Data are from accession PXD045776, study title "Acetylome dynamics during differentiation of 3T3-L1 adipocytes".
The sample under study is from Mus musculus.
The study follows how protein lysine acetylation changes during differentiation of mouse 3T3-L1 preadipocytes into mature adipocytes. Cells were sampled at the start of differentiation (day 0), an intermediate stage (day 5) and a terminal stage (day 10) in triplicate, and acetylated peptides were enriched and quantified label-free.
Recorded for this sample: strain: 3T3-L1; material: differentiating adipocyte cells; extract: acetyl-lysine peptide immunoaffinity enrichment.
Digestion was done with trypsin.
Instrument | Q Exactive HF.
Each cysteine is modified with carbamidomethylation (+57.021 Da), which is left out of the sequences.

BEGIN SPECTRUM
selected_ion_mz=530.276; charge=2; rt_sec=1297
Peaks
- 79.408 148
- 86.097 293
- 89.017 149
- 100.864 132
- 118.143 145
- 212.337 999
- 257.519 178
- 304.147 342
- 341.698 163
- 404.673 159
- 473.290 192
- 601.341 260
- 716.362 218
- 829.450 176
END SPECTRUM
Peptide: ETLDQQK[+42.0106]R
Certainty: 0.99
Modified residues: acetylation on K7 | Theoretical neutral mass: 1058.5356 Da | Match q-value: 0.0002 | Protein: Coatomer subunit alpha (Copa, Q8CIE6) | Position in protein: 1076-1083 | Precursor neutral mass: 1058.537 Da | Order not fixed by the main ion series: E1-T2, Q6-R8
Labelled peaks: 86.097 imm(L/I) | 601.341 y4 | 716.362 y5 | 473.290 y3 | 829.450 y6